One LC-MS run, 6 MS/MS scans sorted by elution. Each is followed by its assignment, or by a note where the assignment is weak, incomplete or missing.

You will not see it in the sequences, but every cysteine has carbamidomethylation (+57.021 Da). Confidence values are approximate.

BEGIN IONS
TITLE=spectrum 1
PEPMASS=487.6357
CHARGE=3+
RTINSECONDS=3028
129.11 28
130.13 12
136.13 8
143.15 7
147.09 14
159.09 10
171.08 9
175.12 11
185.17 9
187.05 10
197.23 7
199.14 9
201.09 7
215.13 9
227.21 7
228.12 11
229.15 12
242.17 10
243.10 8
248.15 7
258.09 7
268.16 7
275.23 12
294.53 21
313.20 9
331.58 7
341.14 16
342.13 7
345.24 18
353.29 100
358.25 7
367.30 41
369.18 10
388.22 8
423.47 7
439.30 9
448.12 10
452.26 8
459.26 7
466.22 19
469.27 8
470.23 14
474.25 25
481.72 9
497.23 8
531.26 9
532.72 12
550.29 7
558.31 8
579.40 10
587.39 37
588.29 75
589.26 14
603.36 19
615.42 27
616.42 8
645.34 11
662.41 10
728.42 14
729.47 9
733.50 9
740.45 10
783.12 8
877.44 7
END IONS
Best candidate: HGATVLT[-18.0106]ALGGILKK 0.85
Modified residues: dehydration on T7; Elemental formula: C67H117N19O17; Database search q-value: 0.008; From protein: Myoglobin (MB, P02144); Observed mass: 1459.885 Da; Residues whose order the peaks leave open: H1-V5, G11-I12
What each peak is:
129.11 y1-H2O+
147.09 y1+
248.15 b3-H2O+
258.09 y2-NH3+
275.23 y2+
331.58 b7++
358.25 b8-H2O++
367.30 b8++
388.22 y3+
452.26 b10++
466.22 b5+
481.72 prec-H2O+++
558.31 y5+
579.40 b6+
615.42 y6+
616.42 y6+ isotope
662.41 b7+ or y14++
728.42 y7+
733.50 b8+

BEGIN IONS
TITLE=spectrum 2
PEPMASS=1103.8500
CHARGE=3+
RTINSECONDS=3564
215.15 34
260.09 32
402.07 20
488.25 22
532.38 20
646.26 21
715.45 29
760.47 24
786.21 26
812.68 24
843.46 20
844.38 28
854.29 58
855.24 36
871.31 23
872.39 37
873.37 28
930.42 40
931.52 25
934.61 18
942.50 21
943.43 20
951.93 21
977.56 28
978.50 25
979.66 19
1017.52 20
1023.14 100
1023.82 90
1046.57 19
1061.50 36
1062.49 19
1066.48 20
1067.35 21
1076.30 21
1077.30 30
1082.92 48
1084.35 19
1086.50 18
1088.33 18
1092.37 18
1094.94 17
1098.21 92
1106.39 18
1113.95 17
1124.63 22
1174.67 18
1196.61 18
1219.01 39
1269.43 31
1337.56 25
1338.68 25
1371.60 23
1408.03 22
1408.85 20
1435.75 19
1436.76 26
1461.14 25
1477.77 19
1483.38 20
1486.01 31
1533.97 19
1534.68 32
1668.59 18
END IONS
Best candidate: QREEQ[+0.9840]AEPDGTEEADKSAYLMGLNSADLLK 0.55 / Q[+0.9840]REEQAEPDGTEEADKSAYLMGLNSADLLK 0.35
From protein: Myosin-7 (MYH7, P12883); Observed mass: 3308.528 Da
What each peak is, taking the likeliest candidate:
260.09 y2+
488.25 y4+
646.26 y6+
760.47 y7+
786.21 b14++
812.68 y15++
854.29 b7-H2O+
855.24 b7-H2O+ isotope
872.39 b7+
873.37 y8+
930.42 y9+
931.52 y9+ isotope
942.50 b17-H2O++
1017.52 b28+++
1061.50 y10+
1062.49 y10+ isotope
1067.35 b9-NH3+
1084.35 b9+
1113.95 y21++
1174.67 y11+
1219.01 b22++
1337.56 y12+
1338.68 y12+ isotope
1371.60 b12+
1477.77 y14-H2O+
1668.59 b15-H2O+

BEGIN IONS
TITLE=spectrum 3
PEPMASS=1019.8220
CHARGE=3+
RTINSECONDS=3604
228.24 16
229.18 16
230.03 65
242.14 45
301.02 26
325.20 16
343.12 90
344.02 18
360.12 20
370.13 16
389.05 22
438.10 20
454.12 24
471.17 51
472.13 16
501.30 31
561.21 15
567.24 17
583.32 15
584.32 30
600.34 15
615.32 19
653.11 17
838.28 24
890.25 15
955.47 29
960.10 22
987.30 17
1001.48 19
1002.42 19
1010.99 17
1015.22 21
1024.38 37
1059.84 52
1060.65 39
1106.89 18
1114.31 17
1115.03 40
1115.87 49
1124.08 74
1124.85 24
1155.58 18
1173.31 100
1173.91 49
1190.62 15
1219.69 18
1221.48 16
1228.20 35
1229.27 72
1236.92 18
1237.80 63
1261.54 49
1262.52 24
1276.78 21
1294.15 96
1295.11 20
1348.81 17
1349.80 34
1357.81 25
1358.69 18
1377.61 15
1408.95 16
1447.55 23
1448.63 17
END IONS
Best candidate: NDLQLQVQAEQDN[+0.9840]LADAEERCDQLIK 0.50 / NDLQLQVQAEQ[+0.9840]DNLADAEERCDQLIK 0.20 / NDLQLQVQAEQDNLADAEERCDQ[+0.9840]LIK 0.05
Observed mass: 3056.444 Da
What each peak is, taking the likeliest candidate:
230.03 b2+
242.14 y2-H2O+
325.20 b3-H2O+
343.12 b3+
454.12 b4-NH3+
471.17 b4+
472.13 b4+ isotope
501.30 y4+
567.24 b5-NH3+
584.32 b5+
838.28 y14++
960.10 y16++
1024.38 y17++
1059.84 y18++
1124.08 y19++
1173.31 y20++
1190.62 y9+
1221.48 b21++
1237.80 y21++
1261.54 y10+
1262.52 y10+ isotope
1294.15 y22++
1447.55 y12+
1448.63 y12+ isotope

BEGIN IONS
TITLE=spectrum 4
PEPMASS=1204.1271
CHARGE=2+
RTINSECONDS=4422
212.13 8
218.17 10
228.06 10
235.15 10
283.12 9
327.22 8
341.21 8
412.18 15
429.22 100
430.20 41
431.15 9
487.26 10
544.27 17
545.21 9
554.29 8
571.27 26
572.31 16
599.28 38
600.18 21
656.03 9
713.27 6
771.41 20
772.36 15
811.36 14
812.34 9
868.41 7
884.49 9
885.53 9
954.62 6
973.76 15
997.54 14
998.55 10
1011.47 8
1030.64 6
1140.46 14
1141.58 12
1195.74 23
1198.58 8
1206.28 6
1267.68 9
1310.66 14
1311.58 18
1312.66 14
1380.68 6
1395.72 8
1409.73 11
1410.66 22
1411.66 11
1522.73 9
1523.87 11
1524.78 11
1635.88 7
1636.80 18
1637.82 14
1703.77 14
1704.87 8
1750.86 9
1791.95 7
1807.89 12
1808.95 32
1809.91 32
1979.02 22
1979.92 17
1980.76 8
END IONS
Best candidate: YALNHPDTVEGLVLIN[+0.9840]IDPNAK 0.60
Observed mass: 2406.240 Da
What each peak is:
218.17 y2+
235.15 b2+
412.18 y4-NH3+
429.22 y4+
544.27 y5+
571.27 a5+
599.28 b5+
656.03 b12++
772.36 y7+
811.36 b7+
812.34 b7+ isotope
868.41 y8-NH3+
884.49 a8+
885.53 y8+
973.76 y18++
998.55 y9+
1011.47 b9+
1030.64 y19++
1140.46 b10+
1141.58 b10+ isotope
1267.68 y12+
1310.66 b12+
1409.73 b13+
1522.73 b14+
1635.88 b15+
1750.86 b16+
1791.95 y17-NH3+
1808.95 y17+
1809.91 y17+ isotope
1979.02 b18+
1979.92 b18+ isotope

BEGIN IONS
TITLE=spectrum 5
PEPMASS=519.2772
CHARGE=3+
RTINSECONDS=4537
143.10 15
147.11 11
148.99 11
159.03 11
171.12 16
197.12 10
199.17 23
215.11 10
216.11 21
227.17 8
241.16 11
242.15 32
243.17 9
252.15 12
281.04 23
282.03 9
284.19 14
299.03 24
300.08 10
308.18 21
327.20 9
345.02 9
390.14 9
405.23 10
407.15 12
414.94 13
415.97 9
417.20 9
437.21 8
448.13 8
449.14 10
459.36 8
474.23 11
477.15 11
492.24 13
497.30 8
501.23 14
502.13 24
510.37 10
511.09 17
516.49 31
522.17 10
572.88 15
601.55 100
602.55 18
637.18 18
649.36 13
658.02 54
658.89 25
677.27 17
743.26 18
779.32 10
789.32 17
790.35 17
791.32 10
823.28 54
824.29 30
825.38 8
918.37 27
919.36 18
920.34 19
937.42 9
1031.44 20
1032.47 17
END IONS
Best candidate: AGLLGLLEEMRD[-18.0106]EK 0.35 / AGLLGLLEEMRDE[-18.0106]K 0.30 / AGLLGLLEE[-18.0106]MRDEK 0.15 / AGLLGLLE[-18.0106]EMRDEK 0.05
Observed mass: 1554.810 Da
What each peak is, taking the likeliest candidate:
147.11 y1+
242.15 b3+
516.49 y8++
572.88 y9++
601.55 y10++
658.02 y11++
743.26 y13++
789.32 y6+
918.37 y7+
919.36 y7+ isotope
1031.44 y8+

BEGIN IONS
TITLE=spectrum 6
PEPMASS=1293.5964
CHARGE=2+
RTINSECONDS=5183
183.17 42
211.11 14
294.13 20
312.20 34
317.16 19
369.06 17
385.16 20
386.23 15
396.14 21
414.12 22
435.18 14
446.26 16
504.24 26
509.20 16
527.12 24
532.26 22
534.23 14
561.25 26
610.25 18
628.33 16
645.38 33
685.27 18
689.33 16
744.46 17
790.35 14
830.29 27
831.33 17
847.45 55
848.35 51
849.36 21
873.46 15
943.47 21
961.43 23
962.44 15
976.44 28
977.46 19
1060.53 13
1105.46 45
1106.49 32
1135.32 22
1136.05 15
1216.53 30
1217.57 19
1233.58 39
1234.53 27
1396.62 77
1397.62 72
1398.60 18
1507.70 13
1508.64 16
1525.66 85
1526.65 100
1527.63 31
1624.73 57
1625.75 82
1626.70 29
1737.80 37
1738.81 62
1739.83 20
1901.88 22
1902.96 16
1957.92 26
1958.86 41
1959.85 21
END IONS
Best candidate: DGGSPITGYLVEYQ[+0.9840]EEGTQDWIK 0.80 / DGGSPITGYLVEYQEEGTQDWIK with an M+1 precursor 0.10
From protein: Titin (TTN, Q8WZ42); Observed mass: 2585.178 Da
What each peak is, taking the likeliest candidate:
317.16 b4+
396.14 b5-H2O+
414.12 b5+
446.26 y3+
509.20 b6-H2O+
527.12 b6+
561.25 y4+
610.25 b7-H2O+
628.33 b7+
685.27 b8+
689.33 y5+
790.35 y6+
830.29 b9-H2O+ or y7-NH3+
847.45 y7+
943.47 b10-H2O+
961.43 b10+
962.44 b10+ isotope
976.44 y8+
977.46 y8+ isotope
1060.53 b11+
1105.46 y9+
1106.49 y9+ isotope
1136.05 y19++
1216.53 y10-H2O+
1217.57 y10-H2O+ isotope
1234.53 y10+
1397.62 y11+
1398.60 y11+ isotope
1508.64 y12-H2O+
1526.65 y12+
1527.63 y12+ isotope
1625.75 y13+
1626.70 y13+ isotope
1738.81 y14+
1901.88 y15+
1902.96 y15+ isotope
1958.86 y16+
1959.85 y16+ isotope

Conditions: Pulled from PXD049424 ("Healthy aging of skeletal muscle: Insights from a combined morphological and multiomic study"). The sample derives from Homo sapiens. Recorded for this sample: material: skeletal muscle biopsy; clinical group: healthy (no neuromuscular disorder); extract: whole tissue protein lysate, tryptic digest. Protease used: trypsin. The fragmentation method was HCD, and the measurements were made on Orbitrap Fusion Lumos. Fragment tolerance: 0.5 m/z.